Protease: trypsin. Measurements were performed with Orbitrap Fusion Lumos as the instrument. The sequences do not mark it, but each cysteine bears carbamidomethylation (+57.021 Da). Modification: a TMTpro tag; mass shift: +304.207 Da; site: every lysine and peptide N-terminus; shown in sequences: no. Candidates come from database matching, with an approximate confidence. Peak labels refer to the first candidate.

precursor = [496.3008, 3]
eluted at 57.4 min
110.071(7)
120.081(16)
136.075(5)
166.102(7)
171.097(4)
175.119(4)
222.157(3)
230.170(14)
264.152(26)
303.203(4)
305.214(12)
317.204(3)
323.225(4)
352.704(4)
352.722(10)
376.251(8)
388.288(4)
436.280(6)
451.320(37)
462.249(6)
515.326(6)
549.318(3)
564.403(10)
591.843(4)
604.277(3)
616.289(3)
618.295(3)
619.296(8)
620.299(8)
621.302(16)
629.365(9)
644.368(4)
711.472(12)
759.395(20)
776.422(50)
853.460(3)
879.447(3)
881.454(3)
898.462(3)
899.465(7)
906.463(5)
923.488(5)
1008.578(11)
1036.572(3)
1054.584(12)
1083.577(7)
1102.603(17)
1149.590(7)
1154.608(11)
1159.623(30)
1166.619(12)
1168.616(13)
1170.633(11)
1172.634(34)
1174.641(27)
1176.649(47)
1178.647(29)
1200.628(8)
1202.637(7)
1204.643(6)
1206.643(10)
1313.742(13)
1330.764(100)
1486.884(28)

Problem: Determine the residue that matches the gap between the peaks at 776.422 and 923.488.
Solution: Observed 147.066, residue mass 147.068, matched to phenylalanine (F).

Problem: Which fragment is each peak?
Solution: 451.320 (y1+), 564.403 (y2+), 711.472 (y3+), 376.251 (b1+), 776.422 (b4+), 923.488 (b5+), 462.249 (b5++), 1036.572 (b6+), 515.326 (b2-NH3+), 644.368 (b3-NH3+), 759.395 (b4-NH3+), 906.463 (b5-NH3+), 1008.578 (a6+), 1486.884 (precursor+), 120.081 (imm F), 305.214 (cleaved tag)

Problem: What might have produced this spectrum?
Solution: AREDFIK
Probability: 95%

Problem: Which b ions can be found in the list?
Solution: b1, b4, b5 and b6.